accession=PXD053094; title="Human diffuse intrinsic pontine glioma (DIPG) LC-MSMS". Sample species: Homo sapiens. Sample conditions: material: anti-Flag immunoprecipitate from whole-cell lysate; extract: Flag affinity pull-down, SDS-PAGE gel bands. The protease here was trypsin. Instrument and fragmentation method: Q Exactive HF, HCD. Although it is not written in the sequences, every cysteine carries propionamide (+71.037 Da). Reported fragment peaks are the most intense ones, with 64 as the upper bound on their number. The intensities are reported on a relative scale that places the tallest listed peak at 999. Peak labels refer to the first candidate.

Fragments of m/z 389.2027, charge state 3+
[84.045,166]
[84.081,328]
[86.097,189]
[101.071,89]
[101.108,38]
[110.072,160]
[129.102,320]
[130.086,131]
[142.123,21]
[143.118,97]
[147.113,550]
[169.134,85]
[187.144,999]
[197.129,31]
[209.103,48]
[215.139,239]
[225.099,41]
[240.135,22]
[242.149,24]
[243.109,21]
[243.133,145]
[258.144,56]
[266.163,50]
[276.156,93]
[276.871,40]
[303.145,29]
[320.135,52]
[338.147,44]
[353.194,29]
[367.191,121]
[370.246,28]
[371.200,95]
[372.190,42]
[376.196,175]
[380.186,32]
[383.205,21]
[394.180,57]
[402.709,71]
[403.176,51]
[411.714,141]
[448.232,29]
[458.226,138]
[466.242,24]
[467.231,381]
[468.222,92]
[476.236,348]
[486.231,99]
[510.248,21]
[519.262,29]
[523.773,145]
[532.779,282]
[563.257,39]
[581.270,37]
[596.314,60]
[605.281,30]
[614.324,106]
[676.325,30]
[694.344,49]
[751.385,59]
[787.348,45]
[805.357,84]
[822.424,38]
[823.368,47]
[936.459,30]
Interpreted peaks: {"147.113": "y1 +K", "371.200": "y3 +SH", "486.231": "y4 +D", "614.324": "y5 +K", "751.385": "y6 +H", "376.196": "y6(2+)", "822.424": "y7 +A", "411.714": "y7(2+)", "476.236": "y8(2+) +E", "532.779": "y9(2+) +L", "215.139": "b2 +TL", "510.248": "b9(2+)", "129.102": "y1-H2O", "130.086": "y1-NH3", "266.163": "y2-H2O", "353.194": "y3-H2O", "468.222": "y4-H2O", "596.314": "y5-H2O", "367.191": "y6-H2O(2+)", "402.709": "y7-H2O(2+)", "467.231": "y8-H2O(2+)", "523.773": "y9-H2O(2+)", "197.129": "b2-H2O", "187.144": "a2", "209.103": "internal AH", "225.099": "internal SH", "243.133": "internal LE", "320.135": "internal EAH-H2O", "338.147": "internal EAH", "466.242": "internal EAHK", "84.045": "E-H2O immonium", "84.081": "K-NH3 immonium", "86.097": "L/I immonium", "101.108": "K immonium", "110.072": "H immonium"}
Match: TLEAHKDSHK (0.99)
Elemental formula: C49H80N16O17
Theoretical neutral mass: 1164.5887 Da
Cleavages seen: 8 of 9
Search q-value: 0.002
Protein's organism: Homo sapiens
Order not fixed by the main ion series: S8-H9